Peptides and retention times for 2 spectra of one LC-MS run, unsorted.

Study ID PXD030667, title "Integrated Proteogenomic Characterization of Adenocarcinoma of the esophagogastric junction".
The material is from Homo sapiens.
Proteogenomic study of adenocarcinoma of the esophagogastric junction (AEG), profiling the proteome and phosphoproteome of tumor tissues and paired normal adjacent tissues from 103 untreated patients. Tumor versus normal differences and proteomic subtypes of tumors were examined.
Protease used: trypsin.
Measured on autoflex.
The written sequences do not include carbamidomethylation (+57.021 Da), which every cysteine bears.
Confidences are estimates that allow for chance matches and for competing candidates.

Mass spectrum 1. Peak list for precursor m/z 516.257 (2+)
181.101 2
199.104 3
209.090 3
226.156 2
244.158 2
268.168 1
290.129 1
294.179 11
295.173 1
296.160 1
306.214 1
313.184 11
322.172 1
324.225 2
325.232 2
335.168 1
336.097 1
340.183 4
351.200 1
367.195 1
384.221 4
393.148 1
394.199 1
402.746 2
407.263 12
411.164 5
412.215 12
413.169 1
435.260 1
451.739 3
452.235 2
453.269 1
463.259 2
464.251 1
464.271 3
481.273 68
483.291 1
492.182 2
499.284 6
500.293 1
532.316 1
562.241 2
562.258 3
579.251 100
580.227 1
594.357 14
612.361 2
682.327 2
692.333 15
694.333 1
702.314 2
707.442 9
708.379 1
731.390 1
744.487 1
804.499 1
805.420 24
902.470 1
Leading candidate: EPLIPAS(+79.97)PK (prob. 99%)
Peak labels:
181.101 2 ?
199.104 3 a2+
209.090 3 b2-H2O+
226.156 2 y2-H2O+
244.158 2 ?
268.168 1 ?
290.129 1 y5++
294.179 11 ?
295.173 1 ?
296.160 1 ?
306.214 1 ?
313.184 11 y3-H3PO4+
322.172 1 b3-H2O+
324.225 2 int(PLI)
325.232 2 ?
335.168 1 ?
336.097 1 ?
340.183 4 b3+
351.200 1 ?
367.195 1 ?
384.221 4 y4-H3PO4+
393.148 1 y3-H2O+
394.199 1 ?
402.746 2 y8-H3PO4++
407.263 12 ?
411.164 5 y3+
412.215 12 ?
413.169 1 ?
435.260 1 b4-H2O+
451.739 3 y8++
452.235 2 ?
453.269 1 b4+
463.259 2 ?
464.251 1 ?
464.271 3 ?
481.273 68 y5-H3PO4+
483.291 1 ?
492.182 2 ?
499.284 6 ?
500.293 1 ?
532.316 1 ?
562.241 2 ?
562.258 3 ?
579.251 100 y5+
580.227 1 ?
594.357 14 y6-H3PO4+
612.361 2 ?
682.327 2 ?
692.333 15 y6+
694.333 1 ?
702.314 2 ?
707.442 9 y7-H3PO4+
708.379 1 ?
731.390 1 ?
744.487 1 ?
804.499 1 y8-H3PO4+
805.420 24 y7+
902.470 1 y8+
Retention time: 35.5 min

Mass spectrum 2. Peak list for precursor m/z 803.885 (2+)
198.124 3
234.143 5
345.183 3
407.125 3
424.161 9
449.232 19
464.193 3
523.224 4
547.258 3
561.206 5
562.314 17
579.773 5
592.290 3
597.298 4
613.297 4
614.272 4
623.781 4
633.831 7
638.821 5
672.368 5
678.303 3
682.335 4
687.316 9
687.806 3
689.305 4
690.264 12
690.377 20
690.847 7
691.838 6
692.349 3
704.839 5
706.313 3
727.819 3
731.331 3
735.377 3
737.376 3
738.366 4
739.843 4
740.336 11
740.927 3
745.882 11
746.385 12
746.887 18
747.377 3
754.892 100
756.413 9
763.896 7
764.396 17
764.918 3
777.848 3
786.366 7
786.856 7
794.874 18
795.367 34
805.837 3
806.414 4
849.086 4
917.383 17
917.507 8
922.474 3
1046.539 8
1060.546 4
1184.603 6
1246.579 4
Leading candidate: KNT(+79.97)HENIQLSQSK (prob. 99%)
Peak labels:
198.124 3 ?
234.143 5 y2+
345.183 3 y3-NH3+
407.125 3 b3-NH3+
424.161 9 b3+
449.232 19 y4+
464.193 3 ?
523.224 4 b8++
547.258 3 ?
561.206 5 ?
562.314 17 y5+
579.773 5 b9++
592.290 3 b5-H3PO4+
597.298 4 ?
613.297 4 ?
614.272 4 b10-H2O++
623.781 4 ?
633.831 7 y11-H3PO4++
638.821 5 ?
672.368 5 y6-H2O+
678.303 3 b11-H2O++
682.335 4 ?
687.316 9 b11++
687.806 3 ?
689.305 4 ?
690.264 12 b5+
690.377 20 y6+
690.847 7 y12-H3PO4++
691.838 6 ?
692.349 3 ?
704.839 5 ?
706.313 3 b6-H3PO4+
727.819 3 ?
731.331 3 y12-NH3++
735.377 3 ?
737.376 3 ?
738.366 4 ?
739.843 4 y12++
740.336 11 ?
740.927 3 ?
745.882 11 ?
746.385 12 ?
746.887 18 ?
747.377 3 ?
754.892 100 p-H3PO4++
756.413 9 ?
763.896 7 ?
764.396 17 ?
764.918 3 ?
777.848 3 ?
786.366 7 ?
786.856 7 ?
794.874 18 p-H2O++
795.367 34 p-NH3++
805.837 3 ?
806.414 4 ?
849.086 4 ?
917.383 17 b7+
917.507 8 y8+
922.474 3 ?
1046.539 8 y9+
1060.546 4 b9-H3PO4+
1184.603 6 ?
1246.579 4 ?
Retention time: 14.6 min